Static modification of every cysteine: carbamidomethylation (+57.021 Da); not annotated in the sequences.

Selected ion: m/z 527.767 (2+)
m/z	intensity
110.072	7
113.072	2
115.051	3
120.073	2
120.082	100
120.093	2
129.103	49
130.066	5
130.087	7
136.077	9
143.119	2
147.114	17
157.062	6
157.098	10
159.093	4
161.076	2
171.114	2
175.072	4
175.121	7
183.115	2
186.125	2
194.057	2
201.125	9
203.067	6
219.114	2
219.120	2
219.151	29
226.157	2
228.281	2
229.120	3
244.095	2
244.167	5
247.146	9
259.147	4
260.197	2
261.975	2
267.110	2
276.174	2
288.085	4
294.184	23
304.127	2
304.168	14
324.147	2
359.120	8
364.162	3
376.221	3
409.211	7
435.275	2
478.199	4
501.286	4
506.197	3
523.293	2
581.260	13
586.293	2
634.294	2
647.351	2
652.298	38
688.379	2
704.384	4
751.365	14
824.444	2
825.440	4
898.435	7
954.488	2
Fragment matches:
147.114 y1+ +K
294.184 y2+ +F
409.211 y3+ +D
581.260 y5+ +GD
652.298 y6+ +A
751.365 y7+ +V
898.435 y8+ +F
157.098 b2+ +GV
304.168 b3+ +F
130.087 y1-NH3+
129.103 a2+
276.174 a3+
143.119 internal-VA-CO
171.114 internal-VA
219.151 internal-VF-CO
244.095 internal-AGD
247.146 internal-VF
288.085 internal-GDD
359.120 internal-AGDD
120.082 Imm-F
Match: GVFVAGDDFK
Probability: 99%
Modified residues: none
Elemental formula: C49H71N11O15
Monoisotopic mass: 1053.5131 Da
Bonds covered: 7 of 9
Source protein: Inositol-3-phosphate synthase (101745369, A0A8R1WFZ9)
Organism: Bombyx mori
Observed mass: 1053.519 Da

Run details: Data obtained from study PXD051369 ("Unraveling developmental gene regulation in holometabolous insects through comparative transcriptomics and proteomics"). The sample comes from Bombyx mori. Sample conditions: material: whole animal; time: egg, freshly laid (white); stage: egg. The digestion used trypsin. The measurements used Orbitrap Exploris 480 as the mass spectrometer and HCD for fragmentation.